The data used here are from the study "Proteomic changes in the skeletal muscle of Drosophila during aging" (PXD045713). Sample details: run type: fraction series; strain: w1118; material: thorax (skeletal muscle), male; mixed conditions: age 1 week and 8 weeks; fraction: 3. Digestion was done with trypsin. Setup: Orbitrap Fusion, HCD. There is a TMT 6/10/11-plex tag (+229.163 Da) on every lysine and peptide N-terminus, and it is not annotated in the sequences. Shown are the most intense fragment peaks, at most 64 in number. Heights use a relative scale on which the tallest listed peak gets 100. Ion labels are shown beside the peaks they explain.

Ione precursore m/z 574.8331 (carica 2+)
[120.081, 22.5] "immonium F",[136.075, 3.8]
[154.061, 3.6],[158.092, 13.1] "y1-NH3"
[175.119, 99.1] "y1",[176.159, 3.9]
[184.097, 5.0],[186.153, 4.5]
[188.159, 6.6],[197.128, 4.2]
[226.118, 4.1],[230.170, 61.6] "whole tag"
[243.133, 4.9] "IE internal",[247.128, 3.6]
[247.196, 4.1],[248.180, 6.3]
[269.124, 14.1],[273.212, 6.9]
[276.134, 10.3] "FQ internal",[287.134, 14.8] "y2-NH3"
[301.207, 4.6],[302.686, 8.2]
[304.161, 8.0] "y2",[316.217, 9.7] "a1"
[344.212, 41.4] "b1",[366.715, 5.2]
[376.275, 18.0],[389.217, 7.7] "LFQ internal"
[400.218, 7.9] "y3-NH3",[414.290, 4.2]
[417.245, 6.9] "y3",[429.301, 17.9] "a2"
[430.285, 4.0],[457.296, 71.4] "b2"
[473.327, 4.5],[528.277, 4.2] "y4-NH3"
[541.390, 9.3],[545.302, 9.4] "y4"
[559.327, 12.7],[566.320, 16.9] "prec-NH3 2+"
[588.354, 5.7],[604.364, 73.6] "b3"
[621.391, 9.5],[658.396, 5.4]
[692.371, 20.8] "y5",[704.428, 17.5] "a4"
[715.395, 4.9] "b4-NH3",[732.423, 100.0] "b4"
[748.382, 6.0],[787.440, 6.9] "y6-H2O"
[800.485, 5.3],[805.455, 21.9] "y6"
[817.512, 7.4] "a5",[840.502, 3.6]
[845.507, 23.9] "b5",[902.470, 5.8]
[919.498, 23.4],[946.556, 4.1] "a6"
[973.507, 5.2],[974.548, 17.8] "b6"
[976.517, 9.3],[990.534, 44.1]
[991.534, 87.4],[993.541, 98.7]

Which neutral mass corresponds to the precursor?
That works out to 1147.652 Da: (m/z − 1.00728) × 2.

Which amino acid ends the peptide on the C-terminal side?
Arginine, i.e. R.

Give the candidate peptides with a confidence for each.
NLFQIER (very strong, 99%)

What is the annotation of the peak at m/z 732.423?
The identity of the m/z 732.423 peak is b4: the first 4 residues (NLFQ), charge 1+.

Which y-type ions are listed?
y1, y2, y3, y4, y5 and y6.

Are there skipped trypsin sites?
None were missed.